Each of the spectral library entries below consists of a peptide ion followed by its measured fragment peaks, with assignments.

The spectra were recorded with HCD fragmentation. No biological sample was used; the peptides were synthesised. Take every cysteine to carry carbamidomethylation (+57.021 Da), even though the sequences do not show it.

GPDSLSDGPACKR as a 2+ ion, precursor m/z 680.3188
102.45 : 3; 104.42 : 3;
104.91 : 3; 107.11 : 3;
109.61 : 3; 135.87 : 4;
139.71 : 4; 139.80 : 4;
149.57 : 8; 175.12 : 15 "y1+";
198.12 : 8; 214.50 : 10;
217.76 : 8; 267.81 : 8;
270.11 : 21 "b3+"; 293.13 : 8;
296.32 : 8; 303.21 : 11 "y2+";
328.01 : 10; 357.14 : 14 "b4+";
364.44 : 9; 442.23 : 24 "a5+";
452.21 : 9 "b5-H2O+"; 470.22 : 25 "b5+";
490.81 : 7; 543.16 : 9;
545.77 : 34 "y10++"; 619.25 : 10;
626.29 : 9; 628.33 : 8;
631.33 : 15 "y5+"; 648.78 : 15;
649.32 : 9; 651.82 : 12 "y12++";
654.27 : 11 "b7-H2O+"; 658.33 : 10;
670.81 : 12; 671.31 : 60 "prec-H2O++";
671.82 : 64 "prec-H2O++ isotope"; 672.28 : 51 "b7+";
688.35 : 100 "y6+"; 741.22 : 8;
753.97 : 8; 803.38 : 26 "y7+";
804.39 : 8; 863.88 : 8;
890.41 : 96 "y8+"; 915.95 : 8;
973.24 : 9; 997.10 : 8;
1003.50 : 14 "y9+"; 1058.42 : 8;
1090.53 : 13 "y10+"; 1185.51 : 10 "b12+";
1208.97 : 9; 1210.84 : 10;
1231.76 : 9; 1289.00 : 8
Confidence in the match: 99%

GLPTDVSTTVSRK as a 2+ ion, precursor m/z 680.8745
110.07 : 4; 120.08 : 5;
129.10 : 29 "y1-H2O+"; 130.09 : 7 "y1-NH3+";
136.07 : 5; 143.12 : 34 "a2+";
147.11 : 12 "y1+"; 171.11 : 31 "b2+";
175.12 : 8; 181.10 : 7 "PT-H2O internal";
187.11 : 5 "VS internal"; 199.11 : 25 "PT internal";
217.08 : 5 "TD internal"; 218.15 : 7;
262.15 : 4; 272.17 : 4;
296.12 : 19 "PTD-H2O internal"; 314.13 : 66 "PTD internal";
320.19 : 4; 382.15 : 11;
385.21 : 22; 390.24 : 6 "y3+";
400.16 : 16; 413.21 : 14 "PTDV internal";
439.26 : 7 "y8++"; 489.31 : 10 "y4+";
497.27 : 4; 500.24 : 6 "PTDVS internal";
513.31 : 5; 514.32 : 5;
531.77 : 4; 541.31 : 15;
547.30 : 8 "y10++"; 552.29 : 5;
555.31 : 4; 559.31 : 4;
563.31 : 4; 586.82 : 8 "y11-H2O++";
590.36 : 16 "y5+"; 595.82 : 47 "y11++";
601.26 : 5; 632.36 : 7;
650.35 : 16; 691.41 : 28 "y6+";
742.42 : 4; 749.41 : 10;
760.43 : 7 "y7-H2O+"; 761.41 : 6 "y7-NH3+";
778.44 : 100 "y7+"; 818.40 : 4;
819.40 : 4; 864.44 : 12;
871.48 : 7; 877.51 : 43 "y8+";
899.47 : 6; 965.48 : 9;
975.50 : 7; 992.53 : 55 "y9+";
1062.54 : 8; 1075.56 : 7;
1093.58 : 54 "y10+"; 1103.57 : 7;
1142.55 : 8; 1190.64 : 28 "y11+"
Confidence in the match: 99%